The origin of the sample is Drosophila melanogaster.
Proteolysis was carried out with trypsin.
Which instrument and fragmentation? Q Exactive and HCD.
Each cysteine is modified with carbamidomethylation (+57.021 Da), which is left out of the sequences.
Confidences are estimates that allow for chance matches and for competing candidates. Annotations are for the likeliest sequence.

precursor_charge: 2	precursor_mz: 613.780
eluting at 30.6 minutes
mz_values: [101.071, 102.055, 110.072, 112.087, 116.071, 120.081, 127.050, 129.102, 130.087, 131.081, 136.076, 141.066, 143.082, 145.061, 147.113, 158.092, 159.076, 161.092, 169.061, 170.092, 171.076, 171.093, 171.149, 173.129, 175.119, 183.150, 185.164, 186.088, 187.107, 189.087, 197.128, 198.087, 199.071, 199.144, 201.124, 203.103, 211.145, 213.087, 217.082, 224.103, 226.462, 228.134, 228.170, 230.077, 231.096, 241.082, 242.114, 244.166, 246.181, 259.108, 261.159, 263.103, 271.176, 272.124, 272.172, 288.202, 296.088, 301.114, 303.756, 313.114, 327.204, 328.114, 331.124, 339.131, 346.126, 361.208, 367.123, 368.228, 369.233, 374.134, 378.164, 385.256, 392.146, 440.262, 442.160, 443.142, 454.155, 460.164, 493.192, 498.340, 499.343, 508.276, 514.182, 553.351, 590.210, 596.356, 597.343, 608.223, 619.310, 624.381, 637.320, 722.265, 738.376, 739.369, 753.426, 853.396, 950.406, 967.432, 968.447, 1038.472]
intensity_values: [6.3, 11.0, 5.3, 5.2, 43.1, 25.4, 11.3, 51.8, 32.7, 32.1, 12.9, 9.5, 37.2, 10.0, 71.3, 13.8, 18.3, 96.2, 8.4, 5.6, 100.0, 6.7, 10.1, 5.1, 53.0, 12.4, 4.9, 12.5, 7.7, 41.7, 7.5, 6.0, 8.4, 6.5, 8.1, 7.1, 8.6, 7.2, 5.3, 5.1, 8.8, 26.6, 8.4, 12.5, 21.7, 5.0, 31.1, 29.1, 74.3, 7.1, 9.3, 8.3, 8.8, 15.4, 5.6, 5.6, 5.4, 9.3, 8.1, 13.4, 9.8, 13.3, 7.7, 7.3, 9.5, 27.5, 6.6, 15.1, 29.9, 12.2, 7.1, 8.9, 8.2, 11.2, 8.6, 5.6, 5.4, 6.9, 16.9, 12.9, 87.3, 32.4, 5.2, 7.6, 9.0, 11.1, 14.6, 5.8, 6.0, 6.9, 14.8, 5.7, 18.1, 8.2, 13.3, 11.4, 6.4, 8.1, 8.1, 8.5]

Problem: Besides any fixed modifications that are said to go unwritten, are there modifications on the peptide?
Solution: No modifications to list.

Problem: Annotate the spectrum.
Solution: 147.11 [y1] | 246.18 [y2] | 361.21 [y3] | 508.28 [y4] | 637.32 [y5] | 853.40 [y7] | 967.43 [y8] | 1038.47 [y9] | 189.09 [b2] | 129.10 [y1-H2O] | 130.09 [y1-NH3] | 228.17 [y2-H2O] | 619.31 [y5-H2O] | 950.41 [y8-NH3] | 171.08 [b2-H2O] | 242.11 [b3-H2O] | 161.09 [a2] | 301.11 [internal AND] | 313.11 [internal NDT-H2O] | 328.11 [internal DTE-H2O] | 331.12 [internal NDT] | 346.13 [internal DTE] | 374.13 [internal EFD-H2O] | 378.16 [internal TEF] | 392.15 [internal EFD] | 460.16 [internal NDTE] | 493.19 [internal DTEF] | 102.06 [immonium E] | 120.08 [immonium F]

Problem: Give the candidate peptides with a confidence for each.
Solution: TSANDTEFDVK
Estimated confidence: 0.99